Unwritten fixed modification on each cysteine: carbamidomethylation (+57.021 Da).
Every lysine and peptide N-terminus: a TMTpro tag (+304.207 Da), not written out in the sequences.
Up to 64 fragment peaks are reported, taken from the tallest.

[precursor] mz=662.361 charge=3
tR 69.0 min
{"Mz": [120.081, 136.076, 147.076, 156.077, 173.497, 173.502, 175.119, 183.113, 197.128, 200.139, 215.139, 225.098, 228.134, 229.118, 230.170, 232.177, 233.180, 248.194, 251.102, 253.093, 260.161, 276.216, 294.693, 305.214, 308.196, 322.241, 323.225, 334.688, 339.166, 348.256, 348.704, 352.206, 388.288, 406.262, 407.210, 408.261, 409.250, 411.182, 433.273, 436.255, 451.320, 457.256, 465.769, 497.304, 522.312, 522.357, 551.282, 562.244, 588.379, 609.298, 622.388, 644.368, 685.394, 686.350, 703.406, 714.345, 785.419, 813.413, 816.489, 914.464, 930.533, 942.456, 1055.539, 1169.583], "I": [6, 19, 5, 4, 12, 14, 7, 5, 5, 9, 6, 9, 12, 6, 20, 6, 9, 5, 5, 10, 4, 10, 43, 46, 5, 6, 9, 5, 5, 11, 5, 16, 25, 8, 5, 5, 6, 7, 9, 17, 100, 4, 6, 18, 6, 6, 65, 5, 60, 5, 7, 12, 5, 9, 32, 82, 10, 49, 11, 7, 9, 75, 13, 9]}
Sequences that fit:
  MDYVEINIDHK (0.99)
Molecular formula: C76[13C]14H143N17[15N]4O26S
Theoretical neutral mass: 1984.0585 Da
Backbone bonds with an ion: 10 of 10
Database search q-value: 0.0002
From protein: Vigilin (Hdlbp, Q9Z1A6)
Position in protein: 435-445
Taxon: Rattus norvegicus
Measured neutral mass: 1984.061 Da
Stretches of unproven order: none
Labelled peaks: immonium Y at 136.08, int IN-CO at 200.14, int DH-CO at 225.10, int IN at 228.13, int VE at 229.12, int DH at 253.09, y2^2 at 294.69, tag ion at 305.21, y3^2 at 352.21, a1 at 408.26, b1 at 436.26, y1 at 451.32, y5-NH3^2 at 457.26, y5^2 at 465.77, y6^2 at 522.31, b2 at 551.28, y2 at 588.38, y3-H2O at 685.39, a3 at 686.35, y3 at 703.41, b3 at 714.35, a4 at 785.42, b4 at 813.41, y4 at 816.49, a5 at 914.46, y5 at 930.53, b5 at 942.46, b6 at 1055.54, b7 at 1169.58

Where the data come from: The sample originates from Rattus norvegicus. Conditions of this sample: material: whole brain. The digestion used trypsin. How were the spectra acquired? On Orbitrap Fusion, using HCD.